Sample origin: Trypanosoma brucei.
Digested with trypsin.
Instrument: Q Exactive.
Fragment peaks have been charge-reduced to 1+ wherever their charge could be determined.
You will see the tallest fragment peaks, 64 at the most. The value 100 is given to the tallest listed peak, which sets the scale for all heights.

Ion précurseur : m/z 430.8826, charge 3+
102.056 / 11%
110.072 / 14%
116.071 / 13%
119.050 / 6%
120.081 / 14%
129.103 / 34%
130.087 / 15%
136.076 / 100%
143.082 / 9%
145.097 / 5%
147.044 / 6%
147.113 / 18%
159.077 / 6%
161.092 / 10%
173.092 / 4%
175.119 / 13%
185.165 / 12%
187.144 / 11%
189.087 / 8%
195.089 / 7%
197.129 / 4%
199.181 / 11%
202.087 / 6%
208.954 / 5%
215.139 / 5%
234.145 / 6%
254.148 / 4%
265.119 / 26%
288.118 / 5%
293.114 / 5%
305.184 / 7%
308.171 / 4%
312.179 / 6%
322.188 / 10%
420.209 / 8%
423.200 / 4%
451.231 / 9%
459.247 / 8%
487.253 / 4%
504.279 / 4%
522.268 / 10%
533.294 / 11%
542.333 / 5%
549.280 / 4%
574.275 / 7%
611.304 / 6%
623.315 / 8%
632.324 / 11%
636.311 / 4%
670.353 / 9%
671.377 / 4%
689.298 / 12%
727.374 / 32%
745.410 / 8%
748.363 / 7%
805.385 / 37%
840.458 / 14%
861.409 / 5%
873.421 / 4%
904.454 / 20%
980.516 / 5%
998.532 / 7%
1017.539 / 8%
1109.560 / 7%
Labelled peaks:
y_1 +K 147.11
y_2 +S 234.15
y_3 +A 305.18
y_4 +D 420.21
y_5 +I 533.29
y_6 +H 670.35
y_7 +G 727.37
y_8 +L 840.46
y_10 +GT 998.53
b_2 +YE 293.11
y_1-H2O 129.10
y_1-NH3 130.09
y_10-H2O 980.52
y_11-H2O 1109.56
a_2 265.12
int(GT) 159.08
int(TL-CO) 187.14
int(GH) 195.09
int(TL-H2O) 197.13
int(TL) 215.14
int(EGT) 288.12
int(LGH) 308.17
int(GHID) 423.20
imm E 102.06
imm H 110.07
imm Y 136.08
Match: YEGTLGHIDASK (99%)
Mods: none | Mass error: +0.6 ppm | Matched intensity: 54% | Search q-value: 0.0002 | Protein: Uncharacterized protein (Tb11.03.0530, Q387J6) | Organism: Trypanosoma brucei